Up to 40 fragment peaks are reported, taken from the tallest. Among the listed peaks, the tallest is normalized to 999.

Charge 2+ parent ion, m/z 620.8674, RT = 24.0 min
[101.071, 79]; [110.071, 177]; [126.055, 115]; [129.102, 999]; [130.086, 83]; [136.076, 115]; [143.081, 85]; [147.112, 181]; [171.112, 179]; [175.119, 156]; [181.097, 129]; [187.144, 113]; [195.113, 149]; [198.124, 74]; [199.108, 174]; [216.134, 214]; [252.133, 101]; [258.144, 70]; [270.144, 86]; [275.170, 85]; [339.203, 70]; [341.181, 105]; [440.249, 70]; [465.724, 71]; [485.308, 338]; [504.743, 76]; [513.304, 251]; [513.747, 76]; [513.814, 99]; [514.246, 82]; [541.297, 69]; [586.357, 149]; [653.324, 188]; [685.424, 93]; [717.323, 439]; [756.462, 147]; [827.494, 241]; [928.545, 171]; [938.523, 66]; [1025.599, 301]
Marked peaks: 147.112 y1 +K | 275.170 y2 +Q | 485.308 y4 +PI | 586.357 y5 +T | 685.424 y6 +V | 756.462 y7 +A | 827.494 y8 +A | 928.545 y9 +T | 1025.599 y10 +P | 513.304 y10++ | 216.134 b2 +SK | 129.102 y1-H2O | 130.086 y1-NH3 | 258.144 y2-NH3 | 198.124 b2-H2O | 199.108 b2-NH3 | 270.144 b6-NH3++ | 143.081 internal AA | 171.112 internal AV | 339.203 internal PIQ | 341.181 internal PTAA | 440.249 internal TPIQ | 541.297 internal PTAAVT | 101.071 Q immonium
Candidate: SKPTAAVTPIQK (prob. 99%)
PTMs: none
Formula: C55H97N15O17
Monoisotopic mass: 1239.7187 Da
Cleavages seen: 9 of 11
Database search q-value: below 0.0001
Protein match: JIL-1 anchoring and stabilizing protein, isoform A (Jasper, Q9VAA9)
Measured neutral mass: 1239.720 Da
Residues the ladder does not order: S1-K2, P9-I10

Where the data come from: Sample organism: Drosophila melanogaster. Digestion enzyme: trypsin. Measured on Q Exactive (HCD).